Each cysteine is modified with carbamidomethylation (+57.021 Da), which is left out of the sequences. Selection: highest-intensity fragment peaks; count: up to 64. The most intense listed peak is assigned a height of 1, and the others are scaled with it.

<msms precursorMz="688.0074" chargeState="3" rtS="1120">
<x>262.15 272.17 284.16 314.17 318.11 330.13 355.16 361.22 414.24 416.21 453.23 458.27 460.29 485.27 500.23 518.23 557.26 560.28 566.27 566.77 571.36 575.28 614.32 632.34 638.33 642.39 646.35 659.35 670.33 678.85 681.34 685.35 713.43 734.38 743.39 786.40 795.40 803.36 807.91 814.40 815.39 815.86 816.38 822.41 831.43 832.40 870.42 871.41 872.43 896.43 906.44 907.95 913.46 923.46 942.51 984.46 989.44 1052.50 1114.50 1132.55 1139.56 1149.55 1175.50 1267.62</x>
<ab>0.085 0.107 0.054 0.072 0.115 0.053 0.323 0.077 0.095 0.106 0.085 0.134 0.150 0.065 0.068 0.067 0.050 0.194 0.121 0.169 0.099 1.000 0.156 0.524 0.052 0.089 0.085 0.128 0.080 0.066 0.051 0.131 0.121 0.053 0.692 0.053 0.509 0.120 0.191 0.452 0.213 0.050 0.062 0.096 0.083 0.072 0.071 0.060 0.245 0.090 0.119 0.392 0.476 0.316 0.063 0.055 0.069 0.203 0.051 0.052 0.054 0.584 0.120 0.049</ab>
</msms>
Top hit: ADKVAEAEVPEQYGDVVSR
Confidence in the match: firm
Monoisotopic mass: 2061.0015 Da
Mass error: -0.5 ppm
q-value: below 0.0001
Source protein: Exodeoxyribonuclease 7 small subunit (xseB, A0A7Y4ID18)
Residues: 12-30
Neutral mass: 2061.000 Da
Residues the ladder does not order: A1-V4, G14-D15, S18-R19
Peak labels: 262.15 (y2); 314.17 (internal DVV); 330.13 (internal EAE); 355.16 (internal PEQ); 361.22 (y3); 414.24 (b4); 453.23 (y8-H2O++); 460.29 (y4); 485.27 (b5); 518.23 (internal PEQY); 566.27 (y10-H2O++); 566.77 (y10-NH3++); 575.28 (y10++); 614.32 (b6); 632.34 (y6); 685.35 (b7); 786.40 (a8); 795.40 (y7); 814.40 (b8); 816.38 (y15-NH3++); 896.43 (b9-NH3); 906.44 (y8-NH3); 913.46 (b9); 923.46 (y8); 1052.50 (y9); 1139.56 (b11); 1149.55 (y10); 1267.62 (b12)

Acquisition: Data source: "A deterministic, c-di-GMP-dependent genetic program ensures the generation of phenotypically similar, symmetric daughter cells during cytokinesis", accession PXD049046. Organism: Myxococcus xanthus. Experimental condition: material: cells; treatment: biotin 100 µM and cephalexin 35 µg/ml; time: 4 h; medium: 1% CTT liquid medium; extract: streptavidin enrichment of biotinylated proteins, on-bead tryptic digest. The digesting enzyme was trypsin. Setup: Orbitrap Exploris 480, HCD.